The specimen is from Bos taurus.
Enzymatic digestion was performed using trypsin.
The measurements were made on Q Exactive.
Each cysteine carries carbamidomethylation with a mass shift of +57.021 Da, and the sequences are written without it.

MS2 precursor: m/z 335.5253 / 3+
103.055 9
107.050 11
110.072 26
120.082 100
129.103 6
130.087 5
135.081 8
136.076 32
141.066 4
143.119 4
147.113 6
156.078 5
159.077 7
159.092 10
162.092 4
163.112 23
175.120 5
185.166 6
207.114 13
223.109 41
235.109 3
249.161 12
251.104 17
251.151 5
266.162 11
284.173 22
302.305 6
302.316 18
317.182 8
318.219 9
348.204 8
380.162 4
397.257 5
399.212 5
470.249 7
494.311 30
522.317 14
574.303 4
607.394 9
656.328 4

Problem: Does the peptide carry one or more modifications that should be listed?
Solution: No, none.

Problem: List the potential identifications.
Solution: FSYLPIHK
Posterior probability: 99%
Close rivals: none close

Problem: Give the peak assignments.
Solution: {"immonium H": 110.072, "immonium F": 120.082, "y1-H2O+": 129.103, "y1-NH3+": 130.087, "immonium Y": 136.076, "y1+": 147.113, "a2+": 207.114, "internal SY-CO": 223.109, "b2+": 235.109, "internal SY": 251.104, "internal IH": 251.151, "y2-H2O+": 266.162, "y2+": 284.173, "internal PIH": 348.204, "b3-H2O+": 380.162, "y3+": 397.257, "y4+": 494.311, "y5+": 607.394}

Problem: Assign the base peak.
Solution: m/z 120.082 represents immonium F, namely the immonium ion of phenylalanine.

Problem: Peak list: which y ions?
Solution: y1, y2, y3, y4 and y5.